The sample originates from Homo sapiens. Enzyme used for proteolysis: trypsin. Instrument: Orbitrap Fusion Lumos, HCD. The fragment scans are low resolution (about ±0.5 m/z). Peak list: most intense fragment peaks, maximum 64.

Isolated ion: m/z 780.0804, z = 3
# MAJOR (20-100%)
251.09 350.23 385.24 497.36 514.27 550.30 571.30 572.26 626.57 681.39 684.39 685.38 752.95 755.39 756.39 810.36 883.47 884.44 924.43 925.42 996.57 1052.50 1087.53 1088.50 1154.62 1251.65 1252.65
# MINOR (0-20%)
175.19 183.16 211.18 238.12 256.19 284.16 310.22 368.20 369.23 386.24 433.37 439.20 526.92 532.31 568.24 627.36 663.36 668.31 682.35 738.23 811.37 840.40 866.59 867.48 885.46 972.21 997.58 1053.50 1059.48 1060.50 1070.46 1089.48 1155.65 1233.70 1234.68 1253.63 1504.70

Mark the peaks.
y1 (175.19), y3 (385.24), y4 (514.27), y5 (571.30), y6 (684.39), y7 (755.39), y8 (883.47), y9 (996.57), y11 (1154.62), y12 (1251.65), y12 2+ (626.57), b2 (251.09), b3 (350.23), b5 (550.30), b6 (681.39), b7 (810.36), b8 (924.43), b9 (1087.53), y3-NH3 (368.20), y12-H2O (1233.70), y12-NH3 (1234.68), b5-H2O (532.31), b9-NH3 (1070.46), a9 (1059.48), y3 isotope (386.24), y5 isotope (572.26), b6 isotope (682.35), y6 isotope (685.38), y7 isotope (756.39), b7 isotope (811.37), b8 isotope (925.42), y9 isotope (997.58), b9 isotope (1088.50), y11 isotope (1155.65), y12 isotope (1252.65)

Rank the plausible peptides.
1) LHVSLMENYPGTLQALGEPIR, 99%

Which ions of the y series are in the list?
y1, y3, y4, y5, y6, y7, y8, y9, y11 and y12.